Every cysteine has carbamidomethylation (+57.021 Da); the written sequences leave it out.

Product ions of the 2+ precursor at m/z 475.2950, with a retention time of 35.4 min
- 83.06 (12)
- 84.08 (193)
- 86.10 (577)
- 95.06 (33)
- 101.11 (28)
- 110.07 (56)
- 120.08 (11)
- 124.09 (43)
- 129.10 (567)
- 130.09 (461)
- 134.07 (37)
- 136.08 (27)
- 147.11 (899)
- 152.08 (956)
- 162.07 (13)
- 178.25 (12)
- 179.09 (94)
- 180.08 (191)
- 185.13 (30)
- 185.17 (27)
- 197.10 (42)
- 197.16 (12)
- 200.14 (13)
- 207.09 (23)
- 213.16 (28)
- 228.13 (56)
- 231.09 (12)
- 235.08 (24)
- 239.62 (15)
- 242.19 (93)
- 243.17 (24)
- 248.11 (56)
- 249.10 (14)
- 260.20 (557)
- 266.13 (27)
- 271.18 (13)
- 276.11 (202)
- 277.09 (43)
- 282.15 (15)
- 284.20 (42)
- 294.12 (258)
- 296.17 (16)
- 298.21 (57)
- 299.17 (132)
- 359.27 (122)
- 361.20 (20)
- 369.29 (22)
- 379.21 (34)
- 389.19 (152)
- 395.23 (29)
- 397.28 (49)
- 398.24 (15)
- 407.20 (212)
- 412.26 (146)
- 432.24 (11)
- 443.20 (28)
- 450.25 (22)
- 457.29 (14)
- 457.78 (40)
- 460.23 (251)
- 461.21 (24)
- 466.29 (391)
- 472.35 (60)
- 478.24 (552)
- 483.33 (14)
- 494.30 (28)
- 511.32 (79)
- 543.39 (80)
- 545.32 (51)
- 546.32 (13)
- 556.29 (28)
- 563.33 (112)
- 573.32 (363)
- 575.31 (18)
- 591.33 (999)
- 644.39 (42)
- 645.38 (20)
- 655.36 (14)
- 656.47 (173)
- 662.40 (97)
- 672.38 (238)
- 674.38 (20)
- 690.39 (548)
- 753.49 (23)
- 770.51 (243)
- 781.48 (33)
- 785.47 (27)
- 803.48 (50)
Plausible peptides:
#1 (ac)-HNLALVLK	probable
Matched intensity: 91%
Bond coverage: 7 of 7
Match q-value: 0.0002
Ion assignments: 147.11 (y1 +K) | 260.20 (y2 +L) | 359.27 (y3 +V) | 472.35 (y4 +L) | 543.39 (y5 +A) | 656.47 (y6 +L) | 770.51 (y7 +N) | 180.08 (b1 +(ac)-H) | 294.12 (b2 +N) | 407.20 (b3 +L) | 478.24 (b4 +A) | 239.62 (b4^2+) | 591.33 (b5 +L) | 296.17 (b5^2+) | 690.39 (b6 +V) | 803.48 (b7 +L) | 129.10 (y1-H2O) | 130.09 (y1-NH3) | 242.19 (y2-H2O) | 243.17 (y2-NH3) | 753.49 (y7-NH3) | 276.11 (b2-H2O) | 277.09 (b2-NH3) | 389.19 (b3-H2O) | 460.23 (b4-H2O) | 461.21 (b4-NH3) | 573.32 (b5-H2O) | 672.38 (b6-H2O) | 785.47 (b7-H2O) | 152.08 (a1) | 266.13 (a2) | 379.21 (a3) | 450.25 (a4) | 563.33 (a5) | 662.40 (a6) | 466.29 (precursor-H2O^2+) | 185.13 (internal-LA) | 185.17 (internal-LV-CO) | 200.14 (internal-NL-CO) | 213.16 (internal-LV) | 228.13 (internal-NL) | 284.20 (internal-ALV) | 298.21 (internal-LAL) | 299.17 (internal-NLA) | 397.28 (internal-LALV) | 412.26 (internal-NLAL) | 84.08 (immonium K-NH3) | 86.10 (immonium L/I) | 101.11 (immonium K) | 110.07 (immonium H)

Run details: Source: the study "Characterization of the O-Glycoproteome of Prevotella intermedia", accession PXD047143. The sample analysed here came from Prevotella intermedia ATCC 25611 = DSM 20706. Sample conditions: strain: ATCC 25611. Digestion was done with trypsin. Note that the instrument was Orbitrap Fusion Lumos.